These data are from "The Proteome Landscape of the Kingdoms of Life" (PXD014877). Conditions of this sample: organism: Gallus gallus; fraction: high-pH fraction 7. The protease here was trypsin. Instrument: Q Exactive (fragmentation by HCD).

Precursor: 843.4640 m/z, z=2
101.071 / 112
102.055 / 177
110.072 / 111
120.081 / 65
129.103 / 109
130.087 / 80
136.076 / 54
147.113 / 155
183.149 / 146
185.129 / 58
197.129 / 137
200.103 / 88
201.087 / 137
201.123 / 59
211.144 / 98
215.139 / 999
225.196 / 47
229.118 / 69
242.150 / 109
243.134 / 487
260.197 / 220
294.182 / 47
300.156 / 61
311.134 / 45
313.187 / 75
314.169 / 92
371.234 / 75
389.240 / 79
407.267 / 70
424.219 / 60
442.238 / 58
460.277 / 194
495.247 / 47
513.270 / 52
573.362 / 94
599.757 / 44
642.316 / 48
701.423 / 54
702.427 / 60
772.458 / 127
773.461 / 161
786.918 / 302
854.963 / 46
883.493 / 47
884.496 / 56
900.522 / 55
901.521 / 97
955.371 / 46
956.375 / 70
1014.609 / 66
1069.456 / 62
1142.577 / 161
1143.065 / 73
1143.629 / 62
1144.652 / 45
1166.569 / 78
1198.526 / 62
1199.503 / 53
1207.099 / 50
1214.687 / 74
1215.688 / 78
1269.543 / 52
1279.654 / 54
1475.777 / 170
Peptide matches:
1. LPPVLSLQELEEYR (90%)
Molecular formula: C77H124N18O24
Calculated monoisotopic mass: 1684.9036 Da
Error: +5.8 ppm
Bonds covered: 4 of 13
Source protein: Syndetin (VPS50, Q5ZKV9)
Residues: 77-90
Taxon: Gallus gallus
Measured neutral mass: 1684.913 Da
Stretches of unproven order: P3-V4, S6-R14
Ions assigned:
101.071 / 112 = immonium Q
102.055 / 177 = immonium E
110.072 / 111 = ?
120.081 / 65 = ?
129.103 / 109 = ?
130.087 / 80 = ?
136.076 / 54 = immonium Y
147.113 / 155 = ?
183.149 / 146 = a2
185.129 / 58 = ?
197.129 / 137 = ?
200.103 / 88 = ?
201.087 / 137 = ?
201.123 / 59 = ?
211.144 / 98 = b2
215.139 / 999 = ?
225.196 / 47 = ?
229.118 / 69 = ?
242.150 / 109 = ?
243.134 / 487 = ?
260.197 / 220 = ?
294.182 / 47 = ?
300.156 / 61 = ?
311.134 / 45 = ?
313.187 / 75 = ?
314.169 / 92 = ?
371.234 / 75 = ?
389.240 / 79 = ?
407.267 / 70 = b4
424.219 / 60 = ?
442.238 / 58 = ?
460.277 / 194 = ?
495.247 / 47 = ?
513.270 / 52 = ?
573.362 / 94 = ?
599.757 / 44 = ?
642.316 / 48 = ?
701.423 / 54 = ?
702.427 / 60 = ?
772.458 / 127 = ?
773.461 / 161 = ?
786.918 / 302 = y13 2+
854.963 / 46 = ?
883.493 / 47 = ?
884.496 / 56 = ?
900.522 / 55 = ?
901.521 / 97 = ?
955.371 / 46 = ?
956.375 / 70 = ?
1014.609 / 66 = ?
1069.456 / 62 = ?
1142.577 / 161 = ?
1143.065 / 73 = ?
1143.629 / 62 = ?
1144.652 / 45 = ?
1166.569 / 78 = y9
1198.526 / 62 = ?
1199.503 / 53 = ?
1207.099 / 50 = ?
1214.687 / 74 = ?
1215.688 / 78 = ?
1269.543 / 52 = ?
1279.654 / 54 = y10
1475.777 / 170 = y12